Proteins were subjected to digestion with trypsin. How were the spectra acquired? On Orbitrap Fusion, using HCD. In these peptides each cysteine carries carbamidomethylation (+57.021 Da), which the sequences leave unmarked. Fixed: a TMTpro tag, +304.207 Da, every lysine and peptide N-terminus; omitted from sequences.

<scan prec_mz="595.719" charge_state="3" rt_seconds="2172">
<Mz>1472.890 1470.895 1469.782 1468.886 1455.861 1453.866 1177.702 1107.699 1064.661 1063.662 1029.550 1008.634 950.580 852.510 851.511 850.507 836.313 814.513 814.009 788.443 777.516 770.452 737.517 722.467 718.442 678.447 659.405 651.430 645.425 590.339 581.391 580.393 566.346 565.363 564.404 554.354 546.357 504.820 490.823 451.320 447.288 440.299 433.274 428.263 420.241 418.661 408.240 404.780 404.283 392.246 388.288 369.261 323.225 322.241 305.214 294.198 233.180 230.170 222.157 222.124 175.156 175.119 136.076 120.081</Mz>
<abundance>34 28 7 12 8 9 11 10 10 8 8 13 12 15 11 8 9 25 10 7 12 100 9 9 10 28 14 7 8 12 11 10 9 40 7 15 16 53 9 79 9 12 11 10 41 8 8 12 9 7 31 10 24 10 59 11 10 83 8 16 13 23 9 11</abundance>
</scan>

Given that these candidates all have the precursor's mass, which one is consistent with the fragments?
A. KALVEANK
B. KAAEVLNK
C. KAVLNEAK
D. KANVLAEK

Best fit: B

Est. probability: 0.99
Annotated peaks: y1 (451.320) | y2 (565.363) | y3 (678.447) | y4 (777.516) | b1 (737.517) | b1++ (369.261) | b2++ (404.780) | b3++ (440.299) | b4 (1008.634) | b4++ (504.820) | b5 (1107.699) | b5++ (554.354) | b7-NH3++ (659.405) | whole tag (305.214)